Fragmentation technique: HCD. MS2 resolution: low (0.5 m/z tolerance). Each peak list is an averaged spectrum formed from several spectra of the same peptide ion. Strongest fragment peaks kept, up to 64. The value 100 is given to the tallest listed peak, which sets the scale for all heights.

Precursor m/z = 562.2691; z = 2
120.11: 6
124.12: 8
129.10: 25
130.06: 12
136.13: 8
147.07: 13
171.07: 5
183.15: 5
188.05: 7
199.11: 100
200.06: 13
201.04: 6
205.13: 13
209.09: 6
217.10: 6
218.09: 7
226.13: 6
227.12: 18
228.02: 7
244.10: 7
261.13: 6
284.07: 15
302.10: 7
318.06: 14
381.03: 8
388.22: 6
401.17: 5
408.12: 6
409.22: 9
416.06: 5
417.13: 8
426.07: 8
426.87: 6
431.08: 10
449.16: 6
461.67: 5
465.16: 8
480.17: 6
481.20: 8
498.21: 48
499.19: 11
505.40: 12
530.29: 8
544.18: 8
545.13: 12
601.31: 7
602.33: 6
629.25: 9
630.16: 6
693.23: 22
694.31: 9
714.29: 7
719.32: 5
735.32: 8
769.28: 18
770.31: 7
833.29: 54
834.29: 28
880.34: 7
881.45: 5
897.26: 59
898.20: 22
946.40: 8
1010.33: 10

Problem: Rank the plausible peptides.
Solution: IIGM[Oxidation]MPGM[Oxidation]NK [95%]

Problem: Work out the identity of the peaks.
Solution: y1-H2O at 129.10; y1 at 147.07; a2 at 199.11; b2-H2O at 209.09; b2 at 227.12; y2-NH3 at 244.10; y2 at 261.13; b3 at 284.07; y3 at 408.12; b4 at 431.08; y8++ at 449.16; y4 at 465.16; b5-H2O at 544.18; y5-NH3 at 545.13; y6 at 693.23; y6 M+1 at 694.31; y8-NH3 at 880.34; y8 at 897.26; y8 M+1 at 898.20; y9 at 1010.33

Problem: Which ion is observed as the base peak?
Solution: The peak at m/z 199.11 is assigned to a2, which represents the first 2 residues (II), charge 1+, minus CO.

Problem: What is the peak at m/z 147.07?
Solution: At m/z 147.07: y1, corresponding to the last residue (K), charge 1+.

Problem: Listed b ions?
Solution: b2, b3 and b4.

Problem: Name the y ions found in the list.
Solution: y1, y2, y3, y4, y6, y8 and y9.